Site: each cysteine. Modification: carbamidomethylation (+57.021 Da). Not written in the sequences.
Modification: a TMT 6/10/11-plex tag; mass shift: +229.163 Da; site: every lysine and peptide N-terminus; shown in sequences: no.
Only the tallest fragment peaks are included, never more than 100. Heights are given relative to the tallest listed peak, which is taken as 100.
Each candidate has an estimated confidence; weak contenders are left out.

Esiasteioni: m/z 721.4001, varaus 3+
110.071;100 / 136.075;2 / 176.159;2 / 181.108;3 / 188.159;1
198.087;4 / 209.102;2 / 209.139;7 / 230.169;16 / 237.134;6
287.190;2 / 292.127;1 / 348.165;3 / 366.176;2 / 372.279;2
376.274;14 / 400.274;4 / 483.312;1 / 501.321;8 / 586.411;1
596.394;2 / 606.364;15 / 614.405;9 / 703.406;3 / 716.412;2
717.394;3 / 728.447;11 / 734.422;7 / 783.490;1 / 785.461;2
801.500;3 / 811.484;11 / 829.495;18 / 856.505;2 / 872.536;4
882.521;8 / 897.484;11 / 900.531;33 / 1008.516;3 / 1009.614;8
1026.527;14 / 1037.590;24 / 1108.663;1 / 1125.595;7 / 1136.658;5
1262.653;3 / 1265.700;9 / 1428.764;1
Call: GITINTAHVEYQTEK
Conf.: 99%
Alternative assignments: none
Mods: only the fixed ones | Formula: C90[13C]8H158N22[15N]2O30 | Theoretical neutral mass: 2161.1785 Da | Intensity explained: 94% | Bond coverage: 13 of 14 | Neutral mass: 2161.178 Da
Marked peaks:
m/z 110.071: imm(H)
m/z 136.075: imm(Y)
m/z 181.108: int(AH-CO)
m/z 209.102: int(AH)
m/z 209.139: int(HV-CO)
m/z 230.169: whole tag
m/z 237.134: int(HV)
m/z 287.190: b1
m/z 292.127: int(YQ)
m/z 348.165: int(HVE-H2O)
m/z 366.176: int(HVE)
m/z 372.279: a2
m/z 376.274: y1
m/z 400.274: b2
m/z 483.312: b3-H2O
m/z 501.321: b3
m/z 586.411: a4
m/z 596.394: b4-H2O
m/z 606.364: y3
m/z 614.405: b4
m/z 716.412: y4-H2O
m/z 717.394: y4-NH3
m/z 728.447: b5
m/z 734.422: y4
m/z 801.500: a6
m/z 811.484: b6-H2O
m/z 829.495: b6
m/z 872.536: a7
m/z 882.521: b7-H2O
m/z 897.484: y5
m/z 900.531: b7
m/z 1008.516: y6-H2O
m/z 1026.527: y6
m/z 1037.590: b8
m/z 1108.663: a9
m/z 1125.595: y7
m/z 1136.658: b9
m/z 1262.653: y8
m/z 1265.700: b10
m/z 1428.764: b11

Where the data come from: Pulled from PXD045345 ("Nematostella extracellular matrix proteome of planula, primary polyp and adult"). Sample from Nematostella vectensis. Conditions of this sample: material: decellularized mesoglea (extracellular matrix). Digested with trypsin. Analysis was carried out on Q Exactive.